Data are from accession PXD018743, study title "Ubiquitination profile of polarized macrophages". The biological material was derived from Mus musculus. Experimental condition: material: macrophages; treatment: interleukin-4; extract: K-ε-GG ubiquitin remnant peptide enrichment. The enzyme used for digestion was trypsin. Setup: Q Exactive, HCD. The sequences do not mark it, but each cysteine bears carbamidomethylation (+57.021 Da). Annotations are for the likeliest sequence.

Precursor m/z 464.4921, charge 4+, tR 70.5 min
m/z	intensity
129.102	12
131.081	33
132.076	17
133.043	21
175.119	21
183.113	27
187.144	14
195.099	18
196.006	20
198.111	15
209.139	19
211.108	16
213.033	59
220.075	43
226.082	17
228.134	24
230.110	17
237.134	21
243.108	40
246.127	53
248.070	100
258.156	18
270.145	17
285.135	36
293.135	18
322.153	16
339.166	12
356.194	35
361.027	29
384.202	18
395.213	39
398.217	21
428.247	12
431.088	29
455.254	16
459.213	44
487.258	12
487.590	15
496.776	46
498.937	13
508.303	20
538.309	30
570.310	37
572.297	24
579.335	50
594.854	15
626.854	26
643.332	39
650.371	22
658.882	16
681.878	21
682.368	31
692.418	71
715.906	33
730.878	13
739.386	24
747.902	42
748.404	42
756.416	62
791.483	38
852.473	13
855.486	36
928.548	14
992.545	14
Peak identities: 175.119 = y(1) +R | 322.153 = y(2) +M[+15.9949] | 459.213 = y(3) +H | 230.110 = y(3)^2 | 572.297 = y(4) +L | 643.332 = y(5) +A | 756.416 = y(6) +L | 855.486 = y(7) +V | 428.247 = y(7)^2 | 992.545 = y(8) +H | 496.776 = y(8)^2 | 570.310 = y(9)^2 +F | 626.854 = y(10)^2 +L | 747.902 = y(12)^2 +NQ | 498.937 = y(12)^3 | 248.070 = b(2) +SC | 258.156 = y(2)-64 | 395.213 = y(3)-64 | 198.111 = y(3)-64^2 | 579.335 = y(5)-64 | 692.418 = y(6)-64 | 739.386 = y(6)-17 | 791.483 = y(7)-64 | 928.548 = y(8)-64 | 538.309 = y(9)-64^2 | 594.854 = y(10)-64^2 | 682.368 = y(11)-17^2 | 715.906 = y(12)-64^2 | 220.075 = a(2) | 356.194 = LNQ internal | 384.202 = FHV internal | 398.217 = LFH internal | 133.043 = imm(C(cam)) | 748.404 = y(12)^2+i
Likeliest peptide: SCLNQLFHVLALHM[+15.9949]R
Match probability: 99%
Not ruled out: none
Mods: oxidation on M14; Precursor mass error: +0.0 ppm; Matched intensity: 62%; Taxon: Mus musculus